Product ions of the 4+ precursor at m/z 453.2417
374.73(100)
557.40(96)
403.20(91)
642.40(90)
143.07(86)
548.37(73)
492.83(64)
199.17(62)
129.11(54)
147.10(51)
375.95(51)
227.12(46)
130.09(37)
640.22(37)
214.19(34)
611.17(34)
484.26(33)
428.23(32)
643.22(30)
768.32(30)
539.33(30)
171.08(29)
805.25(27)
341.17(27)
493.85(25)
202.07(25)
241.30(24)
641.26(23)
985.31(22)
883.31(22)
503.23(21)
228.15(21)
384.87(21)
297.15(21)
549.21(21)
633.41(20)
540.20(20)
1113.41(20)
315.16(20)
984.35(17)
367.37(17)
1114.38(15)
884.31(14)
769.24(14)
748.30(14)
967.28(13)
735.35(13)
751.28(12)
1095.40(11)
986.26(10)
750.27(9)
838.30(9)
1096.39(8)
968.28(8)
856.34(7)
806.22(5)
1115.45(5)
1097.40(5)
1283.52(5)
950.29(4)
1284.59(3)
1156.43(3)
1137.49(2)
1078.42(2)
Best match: ILNSVGIETDQHRAEK (very strong)
PTMs: none
Chemical formula: C76H128N24O27
Share of listed intensity explained: 45%
Bonds covered: 11 of 15
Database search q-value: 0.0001
Neutral mass: 1808.938 Da
Marked peaks:
* 129.11 = y1-18
* 147.10 = y1
* 171.08 = b3^2
* 199.17 = a2
* 227.12 = b2
* 341.17 = b3
* 384.87 = y6^2
* 428.23 = b4
* 492.83 = y8^2
* 503.23 = y4
* 557.40 = y9^2
* 633.41 = y11-18^2
* 640.22 = y5
* 642.40 = y11^2
* 735.35 = y13^2
* 750.27 = y6-18
* 751.28 = y6-17
* 768.32 = y6 or b14^2
* 883.31 = y7
* 884.31 = y7 13C
* 984.35 = y8
* 1113.41 = y9
* 1114.38 = y9 13C
* 1283.52 = y11
* 1284.59 = y11 13C

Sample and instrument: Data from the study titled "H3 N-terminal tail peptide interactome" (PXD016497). Organism(s): Xenopus laevis. Protein digestion was performed with trypsin. MS2 spectra: HCD, acquired on Orbitrap Fusion. Fragment tolerance: 0.5 m/z.